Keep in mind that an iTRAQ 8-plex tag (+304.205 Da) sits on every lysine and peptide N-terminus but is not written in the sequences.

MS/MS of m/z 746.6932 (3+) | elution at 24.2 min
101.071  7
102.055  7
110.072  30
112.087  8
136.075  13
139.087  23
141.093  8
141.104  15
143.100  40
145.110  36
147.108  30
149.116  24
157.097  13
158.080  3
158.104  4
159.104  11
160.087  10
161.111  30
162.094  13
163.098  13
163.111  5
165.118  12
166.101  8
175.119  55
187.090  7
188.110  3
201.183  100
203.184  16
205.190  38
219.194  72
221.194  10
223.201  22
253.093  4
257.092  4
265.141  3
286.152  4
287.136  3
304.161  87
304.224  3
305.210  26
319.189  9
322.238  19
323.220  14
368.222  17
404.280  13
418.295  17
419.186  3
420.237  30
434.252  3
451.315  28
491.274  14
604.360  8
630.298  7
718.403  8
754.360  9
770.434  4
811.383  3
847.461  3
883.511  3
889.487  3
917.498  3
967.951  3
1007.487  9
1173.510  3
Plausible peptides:
- DALNQAMDEELERDER [confident]
Modifications: only the fixed ones | Calculated mass: 2237.0537 Da | Precursor mass error: +1.8 ppm | Share of listed intensity explained: 26% | Cleavages seen: 8 of 15 | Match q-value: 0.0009 | Precursor neutral mass: 2237.058 Da
Labelled peaks:
mz,ion
175.119,y1 +R
304.161,y2 +E
419.186,y3 +D
420.237,b1 +D
491.274,b2 +A
604.360,b3 +L
718.403,b4 +N
917.498,b6 +QA
967.951,b14(2+)
286.152,y2-H2O
287.136,y2-NH3
1173.510,y9-NH3
101.071,immonium Q
102.055,immonium E
112.087,immonium R-NH3
305.210,whole tag

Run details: Biological source: Acanthochromis polyacanthus. Recorded for this sample: material: whole brain; time: juvenile, 5 weeks old; extract: protein, tryptic peptides, SCX fractionated; mixed channels: control and elevated CO2 (short-term, long-term, inter-generational) for sensitive and tolerant parental phenotypes. Protease for the digest: trypsin. Data acquired on Q Exactive HF.